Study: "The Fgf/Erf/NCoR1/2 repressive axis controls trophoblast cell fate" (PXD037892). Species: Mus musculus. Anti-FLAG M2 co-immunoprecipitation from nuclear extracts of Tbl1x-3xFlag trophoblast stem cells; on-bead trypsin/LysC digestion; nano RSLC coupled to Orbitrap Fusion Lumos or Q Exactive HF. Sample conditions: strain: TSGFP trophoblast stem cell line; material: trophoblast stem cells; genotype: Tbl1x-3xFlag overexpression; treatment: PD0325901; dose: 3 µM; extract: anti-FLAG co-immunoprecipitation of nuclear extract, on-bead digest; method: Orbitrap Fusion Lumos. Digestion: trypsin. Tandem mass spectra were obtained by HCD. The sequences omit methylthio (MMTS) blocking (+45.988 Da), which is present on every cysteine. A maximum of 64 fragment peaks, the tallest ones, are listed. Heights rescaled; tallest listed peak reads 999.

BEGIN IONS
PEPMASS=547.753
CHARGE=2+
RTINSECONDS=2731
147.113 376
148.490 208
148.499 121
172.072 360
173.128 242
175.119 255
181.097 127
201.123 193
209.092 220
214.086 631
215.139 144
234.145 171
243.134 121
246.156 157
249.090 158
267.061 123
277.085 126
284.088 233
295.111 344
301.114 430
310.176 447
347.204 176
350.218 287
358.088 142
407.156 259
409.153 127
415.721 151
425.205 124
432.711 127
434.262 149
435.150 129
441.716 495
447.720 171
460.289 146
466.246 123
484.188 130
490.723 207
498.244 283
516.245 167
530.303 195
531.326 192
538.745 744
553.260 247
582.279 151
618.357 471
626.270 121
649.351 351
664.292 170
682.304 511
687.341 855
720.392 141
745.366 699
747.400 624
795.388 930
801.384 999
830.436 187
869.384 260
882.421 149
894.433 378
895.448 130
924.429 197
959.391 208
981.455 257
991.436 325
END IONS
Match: QPCASQSSLK [fairly confident, 90%]
Explained intensity: 13%
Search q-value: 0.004
Taxon: Mus musculus
Measured neutral mass: 1093.491 Da
Explained peaks: 147.113 [y1], 209.092 [b2-NH3], 358.088 [b3-NH3], 434.262 [y4], 538.745 [precursor-H2O++], 649.351 [y6], 720.392 [y7], 869.384 [y8]